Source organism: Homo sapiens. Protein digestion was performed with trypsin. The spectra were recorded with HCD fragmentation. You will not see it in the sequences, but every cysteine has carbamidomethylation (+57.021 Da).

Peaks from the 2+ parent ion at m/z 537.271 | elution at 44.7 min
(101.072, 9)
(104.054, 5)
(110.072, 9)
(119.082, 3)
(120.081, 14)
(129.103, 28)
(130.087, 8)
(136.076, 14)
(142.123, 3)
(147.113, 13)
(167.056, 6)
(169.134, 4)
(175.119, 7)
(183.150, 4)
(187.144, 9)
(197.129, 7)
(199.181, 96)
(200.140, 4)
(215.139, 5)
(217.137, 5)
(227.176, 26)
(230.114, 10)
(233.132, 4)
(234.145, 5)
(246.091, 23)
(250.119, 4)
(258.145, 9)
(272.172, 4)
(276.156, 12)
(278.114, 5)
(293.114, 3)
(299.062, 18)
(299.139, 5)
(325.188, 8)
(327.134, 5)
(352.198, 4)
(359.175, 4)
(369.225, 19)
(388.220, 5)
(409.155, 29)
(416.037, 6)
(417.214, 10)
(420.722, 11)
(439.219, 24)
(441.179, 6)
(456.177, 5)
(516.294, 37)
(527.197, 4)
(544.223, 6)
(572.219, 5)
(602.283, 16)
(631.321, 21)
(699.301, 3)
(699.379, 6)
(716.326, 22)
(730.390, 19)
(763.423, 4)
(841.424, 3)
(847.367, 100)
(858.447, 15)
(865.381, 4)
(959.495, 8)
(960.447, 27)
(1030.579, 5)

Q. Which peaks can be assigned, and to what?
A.
147.113 → y1
276.156 → y2
439.219 → y3
602.283 → y4
716.326 → y5
847.367 → y6
960.447 → y7
227.176 → b2
129.103 → y1-H2O
130.087 → y1-NH3
258.145 → y2-H2O
699.301 → y5-NH3
199.181 → a2
246.091 → int. MN
250.119 → int. NY-CO
278.114 → int. NY
293.114 → int. YE
299.139 → int. YY-CO
327.134 → int. YY
359.175 → int. IMN
409.155 → int. MNY
441.179 → int. NYY
456.177 → int. YYE
572.219 → int. MNYY
104.054 → imm. M
136.076 → imm. Y

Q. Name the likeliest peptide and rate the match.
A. IIMNYYEK (0.99)

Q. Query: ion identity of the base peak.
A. Identity of m/z 847.367: y6 - the last 6 residues (MNYYEK), charge 1+.

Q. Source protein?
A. Probable methyltransferase-like protein 25 (METTL25, Q8N6Q8), residues 529 to 536.

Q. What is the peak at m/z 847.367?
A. The peak at m/z 847.367 is y6: the last 6 residues (MNYYEK), charge 1+.